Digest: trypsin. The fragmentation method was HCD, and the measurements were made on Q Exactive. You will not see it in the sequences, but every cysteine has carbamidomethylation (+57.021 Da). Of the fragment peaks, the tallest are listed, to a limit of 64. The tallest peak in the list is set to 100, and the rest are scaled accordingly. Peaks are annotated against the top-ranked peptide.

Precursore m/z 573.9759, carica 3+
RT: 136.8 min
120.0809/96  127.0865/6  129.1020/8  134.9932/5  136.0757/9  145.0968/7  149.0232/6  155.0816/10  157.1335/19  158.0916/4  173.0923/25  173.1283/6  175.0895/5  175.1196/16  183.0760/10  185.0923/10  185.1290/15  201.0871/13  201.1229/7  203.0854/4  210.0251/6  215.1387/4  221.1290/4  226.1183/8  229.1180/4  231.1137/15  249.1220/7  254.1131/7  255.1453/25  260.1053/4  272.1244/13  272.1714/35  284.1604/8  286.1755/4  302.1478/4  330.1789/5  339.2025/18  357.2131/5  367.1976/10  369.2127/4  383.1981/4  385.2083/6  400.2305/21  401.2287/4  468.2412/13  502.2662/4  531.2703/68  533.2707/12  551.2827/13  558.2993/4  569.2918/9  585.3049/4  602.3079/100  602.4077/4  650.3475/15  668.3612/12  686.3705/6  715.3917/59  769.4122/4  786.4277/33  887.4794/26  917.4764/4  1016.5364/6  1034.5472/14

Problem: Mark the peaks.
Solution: {"y1": 175.1196, "y2": 272.1714, "y3": 400.2305, "y4": 531.2703, "y5": 602.3079, "y6": 715.3917, "y7": 786.4277, "y8": 887.4794, "y9": 1034.5472, "y12++": 668.3612, "b2": 201.0871, "b3": 272.1244, "b4": 385.2083, "b7": 686.3705, "y1-NH3": 158.0916, "y2-NH3": 255.1453, "y9-H2O": 1016.5364, "y10-H2O++": 558.2993, "b2-H2O": 183.0760, "b3-H2O": 254.1131, "b4-H2O": 367.1976, "b5-H2O": 468.2412, "b6-H2O": 569.2918, "a2": 173.0923, "a4": 357.2131, "AL-CO internal": 157.1335, "TV-CO internal": 173.1283, "AM-CO internal": 175.0895, "AL internal": 185.1290, "TV internal": 201.1229, "AM internal": 203.0854, "LT internal": 215.1387, "FT-CO internal": 221.1290, "QP internal": 226.1183, "FT-H2O internal": 231.1137, "FT internal": 249.1220, "MQ internal": 260.1053, "ALT internal": 286.1755, "F immonium": 120.0809}

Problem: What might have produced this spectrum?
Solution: EAALTTVFTALAMQPR
Chance of being right: 99%
Runners-up: none in contention

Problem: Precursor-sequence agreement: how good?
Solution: The calculated m/z is 573.9748, so the error is +1.9 ppm.